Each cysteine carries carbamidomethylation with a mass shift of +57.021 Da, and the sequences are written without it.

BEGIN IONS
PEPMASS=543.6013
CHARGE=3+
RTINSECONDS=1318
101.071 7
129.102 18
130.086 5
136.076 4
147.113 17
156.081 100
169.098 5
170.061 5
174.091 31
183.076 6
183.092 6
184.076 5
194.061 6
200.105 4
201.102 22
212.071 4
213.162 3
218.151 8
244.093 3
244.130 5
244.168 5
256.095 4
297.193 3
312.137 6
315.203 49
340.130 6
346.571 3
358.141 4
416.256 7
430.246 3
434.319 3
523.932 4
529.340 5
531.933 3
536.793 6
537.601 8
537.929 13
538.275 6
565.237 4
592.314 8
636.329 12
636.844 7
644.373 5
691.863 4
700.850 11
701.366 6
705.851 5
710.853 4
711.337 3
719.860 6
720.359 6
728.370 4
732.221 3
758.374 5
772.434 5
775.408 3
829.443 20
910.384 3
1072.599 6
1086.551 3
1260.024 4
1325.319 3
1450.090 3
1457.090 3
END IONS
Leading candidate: [Carbamyl]-WEAQNKGQDLTPAK
Match confidence: 0.90
Runners-up: none in contention
Theoretical neutral mass: 1627.7954 Da
Share of listed intensity explained: 32%
From protein: Thyroglobulin (TG, P01266)
Protein positions: 788-801
Species: Homo sapiens
Order not fixed by the main ion series: W1-K6
Peak labels: 101.071: immonium Q, 129.102: y1-H2O, 130.086: y1-NH3, 147.113: y1, 218.151: y2, 297.193: y3-H2O, 315.203: y3, 416.256: y4, 529.340: y5, 537.601: prec-H2O³⁺, 537.929: prec-NH3³⁺, 644.373: y6, 691.863: y13-NH3²⁺, 772.434: y7, 829.443: y8

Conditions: Sample: Homo sapiens. Protein digestion was performed with trypsin. Fragmented using HCD.